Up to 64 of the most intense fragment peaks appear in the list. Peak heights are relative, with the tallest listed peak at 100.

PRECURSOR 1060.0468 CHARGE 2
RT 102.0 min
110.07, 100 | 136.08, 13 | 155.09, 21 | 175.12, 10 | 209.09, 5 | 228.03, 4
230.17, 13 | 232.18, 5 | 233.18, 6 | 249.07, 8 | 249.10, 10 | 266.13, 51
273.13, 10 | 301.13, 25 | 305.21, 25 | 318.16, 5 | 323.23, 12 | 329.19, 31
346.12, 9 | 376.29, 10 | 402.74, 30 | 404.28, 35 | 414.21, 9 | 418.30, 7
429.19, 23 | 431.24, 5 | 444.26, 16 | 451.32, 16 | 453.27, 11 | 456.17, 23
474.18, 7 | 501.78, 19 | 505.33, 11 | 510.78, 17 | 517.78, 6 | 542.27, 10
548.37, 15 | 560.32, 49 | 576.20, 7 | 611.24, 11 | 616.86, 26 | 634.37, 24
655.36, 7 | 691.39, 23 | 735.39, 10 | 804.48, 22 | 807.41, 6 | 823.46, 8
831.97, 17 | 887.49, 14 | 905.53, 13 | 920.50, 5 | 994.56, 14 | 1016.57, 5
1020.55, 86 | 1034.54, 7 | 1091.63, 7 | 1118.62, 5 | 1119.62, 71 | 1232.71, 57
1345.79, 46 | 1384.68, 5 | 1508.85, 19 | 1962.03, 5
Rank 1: (+304.21)-VTEGLTDVILYHQPDD - 99%
Modifications: a TMTpro tag on the N-terminus; Formula: C88[13C]7H148N20[15N]2O32; Error: -0.7 ppm; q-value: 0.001; From protein: Heterogeneous nuclear ribonucleoprotein Q (SYNCRIP, O60506); Location: 266-281; Neutral mass: 2118.079 Da
Fragment ions:
immonium H: 110.07
b(7): 1020.55
b(8): 1119.62
b(9): 1232.71
int HQ: 266.13
b(10): 1345.79
b(1): 404.28
int YH: 301.13
whole tag: 305.21
b(3): 634.37
int YHQ: 429.19
y(4)-H2O: 456.17
b(4): 691.39
b(5): 804.48
b(11): 1508.85
b(13)^2: 887.49
immonium Y: 136.08
b(6): 905.53
b(2): 505.33
y(5): 611.24
int LYHQ: 542.27
a(1): 376.29
int YH-CO: 273.13
int LYH: 414.21
y(3): 346.12
y(2): 249.07
b(12)^2: 823.46
a(8): 1091.63
y(4): 474.18

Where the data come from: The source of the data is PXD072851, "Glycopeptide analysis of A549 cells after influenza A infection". Sample details: organism: Homo sapiens; influenza A virus; strain: A549; material: cells; fraction: F13. The protease here was trypsin. Frag. method: HCD.